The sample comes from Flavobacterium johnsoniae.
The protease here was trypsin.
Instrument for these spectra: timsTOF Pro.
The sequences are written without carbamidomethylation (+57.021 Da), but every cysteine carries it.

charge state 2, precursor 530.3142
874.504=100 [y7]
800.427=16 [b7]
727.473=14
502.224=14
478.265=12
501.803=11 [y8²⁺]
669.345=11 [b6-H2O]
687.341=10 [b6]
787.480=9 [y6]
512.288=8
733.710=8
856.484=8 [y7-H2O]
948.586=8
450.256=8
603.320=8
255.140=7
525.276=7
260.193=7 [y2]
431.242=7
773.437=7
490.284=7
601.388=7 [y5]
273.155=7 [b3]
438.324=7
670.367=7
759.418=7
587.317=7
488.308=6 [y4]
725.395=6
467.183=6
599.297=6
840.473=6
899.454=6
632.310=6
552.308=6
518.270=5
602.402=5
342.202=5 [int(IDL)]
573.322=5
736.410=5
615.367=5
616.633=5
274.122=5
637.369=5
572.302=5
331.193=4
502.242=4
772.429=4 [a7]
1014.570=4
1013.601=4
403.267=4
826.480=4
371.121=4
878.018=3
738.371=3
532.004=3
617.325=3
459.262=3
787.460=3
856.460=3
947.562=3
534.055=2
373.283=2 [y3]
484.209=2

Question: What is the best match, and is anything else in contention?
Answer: {"GKSWIDLLK": "99%"}

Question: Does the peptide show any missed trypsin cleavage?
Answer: 1, located after K2.

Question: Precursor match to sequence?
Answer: Calc. m/z 530.3135, error +1.3 ppm.

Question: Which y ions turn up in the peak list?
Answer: y2, y3, y4, y5, y6, y7 and y8.